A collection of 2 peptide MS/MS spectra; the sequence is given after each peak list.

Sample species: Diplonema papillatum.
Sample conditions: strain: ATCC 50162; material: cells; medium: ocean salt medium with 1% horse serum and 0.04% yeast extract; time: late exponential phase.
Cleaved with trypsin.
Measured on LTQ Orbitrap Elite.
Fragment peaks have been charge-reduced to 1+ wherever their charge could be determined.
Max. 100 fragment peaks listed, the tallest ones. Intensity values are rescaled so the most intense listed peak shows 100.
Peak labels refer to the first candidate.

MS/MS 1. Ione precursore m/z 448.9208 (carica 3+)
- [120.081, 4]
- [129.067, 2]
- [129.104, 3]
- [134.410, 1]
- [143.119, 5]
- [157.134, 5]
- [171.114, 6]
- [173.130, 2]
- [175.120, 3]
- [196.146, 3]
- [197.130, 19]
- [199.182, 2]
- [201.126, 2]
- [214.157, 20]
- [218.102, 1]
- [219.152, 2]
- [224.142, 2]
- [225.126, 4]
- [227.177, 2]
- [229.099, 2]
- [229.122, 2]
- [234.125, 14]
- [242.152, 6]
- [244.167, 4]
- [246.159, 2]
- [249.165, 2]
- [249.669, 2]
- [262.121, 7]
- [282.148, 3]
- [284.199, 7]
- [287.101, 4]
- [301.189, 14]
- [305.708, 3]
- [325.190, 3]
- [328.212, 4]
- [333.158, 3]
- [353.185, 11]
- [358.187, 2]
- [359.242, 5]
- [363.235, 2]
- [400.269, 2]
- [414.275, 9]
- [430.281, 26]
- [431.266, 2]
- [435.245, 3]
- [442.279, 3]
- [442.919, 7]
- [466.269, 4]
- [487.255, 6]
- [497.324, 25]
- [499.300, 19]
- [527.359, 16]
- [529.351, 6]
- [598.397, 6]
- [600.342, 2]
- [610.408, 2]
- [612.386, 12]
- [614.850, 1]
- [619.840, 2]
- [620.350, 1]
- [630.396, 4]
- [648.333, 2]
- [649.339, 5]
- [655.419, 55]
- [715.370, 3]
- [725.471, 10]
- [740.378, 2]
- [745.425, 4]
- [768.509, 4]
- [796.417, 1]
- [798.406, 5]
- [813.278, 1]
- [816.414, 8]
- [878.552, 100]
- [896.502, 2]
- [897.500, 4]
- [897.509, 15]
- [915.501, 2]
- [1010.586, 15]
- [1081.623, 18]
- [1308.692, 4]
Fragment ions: y1 +R (175.120), y2 +A (246.159), y3 +L (359.242), y4 +A (430.281), y5 +V (529.351), y6 +T (630.396), y7 +D (745.425), b5 (487.255), b6 +I (600.342), b7 +D (715.370), b7²⁺ (358.187), b8 +T (816.414), y6-H2O (612.386), b8-H2O (798.406), p-H2O³⁺ (442.919)
Top candidate: SKDGVIDTVALAR - 99%
Chemical formula: C57H101N17O20

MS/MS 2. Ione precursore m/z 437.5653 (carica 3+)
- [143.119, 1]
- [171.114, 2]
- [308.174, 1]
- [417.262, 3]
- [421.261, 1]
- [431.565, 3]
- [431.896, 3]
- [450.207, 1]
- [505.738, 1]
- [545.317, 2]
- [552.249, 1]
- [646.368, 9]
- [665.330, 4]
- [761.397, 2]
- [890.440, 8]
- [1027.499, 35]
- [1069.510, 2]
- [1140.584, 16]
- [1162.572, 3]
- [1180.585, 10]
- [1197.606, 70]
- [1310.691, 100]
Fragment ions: y3 +NRK (417.262), y4 +Q (545.317), y5 +T (646.368), y6 +D (761.397), y7 +E (890.440), y8 +H (1027.499), y9 +I (1140.584), y10 +G (1197.606), b2 +LG (171.114), b4 +IH (421.261), b6 +ED (665.330), y8-NH3²⁺ (505.738), y10-NH3 (1180.585), a2 (143.119), p-H2O³⁺ (431.565), p-NH3³⁺ (431.896), p (1310.691), internal-GIH (308.174)
Top candidate: LGIHEDTQNRK - 99%
Chemical formula: C54H91N19O19